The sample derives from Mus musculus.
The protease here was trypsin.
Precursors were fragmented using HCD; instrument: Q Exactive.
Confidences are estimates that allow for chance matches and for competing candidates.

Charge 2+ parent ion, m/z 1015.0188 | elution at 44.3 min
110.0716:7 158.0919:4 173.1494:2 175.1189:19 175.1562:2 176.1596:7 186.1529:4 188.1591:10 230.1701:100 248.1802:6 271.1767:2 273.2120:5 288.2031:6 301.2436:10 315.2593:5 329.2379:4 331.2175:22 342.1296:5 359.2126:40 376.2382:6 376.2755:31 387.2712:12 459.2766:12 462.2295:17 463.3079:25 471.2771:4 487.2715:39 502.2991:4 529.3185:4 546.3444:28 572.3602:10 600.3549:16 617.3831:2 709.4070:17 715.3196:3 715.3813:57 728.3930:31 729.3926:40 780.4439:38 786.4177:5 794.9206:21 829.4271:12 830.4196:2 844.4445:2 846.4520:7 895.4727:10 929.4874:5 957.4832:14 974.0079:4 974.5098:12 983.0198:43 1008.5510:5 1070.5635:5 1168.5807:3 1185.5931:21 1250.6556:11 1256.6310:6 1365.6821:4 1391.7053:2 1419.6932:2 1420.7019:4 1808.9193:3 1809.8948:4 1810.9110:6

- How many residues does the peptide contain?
  Peptide length = 13 residues.

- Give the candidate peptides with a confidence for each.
  [+229.1629]-EQLDNQLDAYM[+15.9949]SK[+229.1629], confident, 99%

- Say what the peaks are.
  376.2755 -> y1, 463.3079 -> y2, 844.4445 -> y5, 359.2126 -> b1, 487.2715 -> b2, 600.3549 -> b3, 715.3813 -> b4, 829.4271 -> b5, 957.4832 -> b6, 1070.5635 -> b7, 1185.5931 -> b8, 1256.6310 -> b9, 1419.6932 -> b10, 546.3444 -> y3-CH4SO, 709.4070 -> y4-CH4SO, 780.4439 -> y5-CH4SO, 895.4727 -> y6-CH4SO, 1008.5510 -> y7-CH4SO, 1250.6556 -> y9-CH4SO, 1365.6821 -> y10-CH4SO, 331.2175 -> a1, 459.2766 -> a2, 572.3602 -> a3, 929.4874 -> a6, 1391.7053 -> a10, 983.0198 -> precursor-CH4SO(2+), 230.1701 -> intact tag

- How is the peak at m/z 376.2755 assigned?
  That peak, m/z 376.2755, is y1: the last residue (K), charge 1+.

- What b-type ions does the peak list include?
  b1, b2, b3, b4, b5, b6, b7, b8, b9 and b10.

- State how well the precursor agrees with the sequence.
  The calculated m/z is 1015.0193, so the error is -0.4 ppm.

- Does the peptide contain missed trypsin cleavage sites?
  No.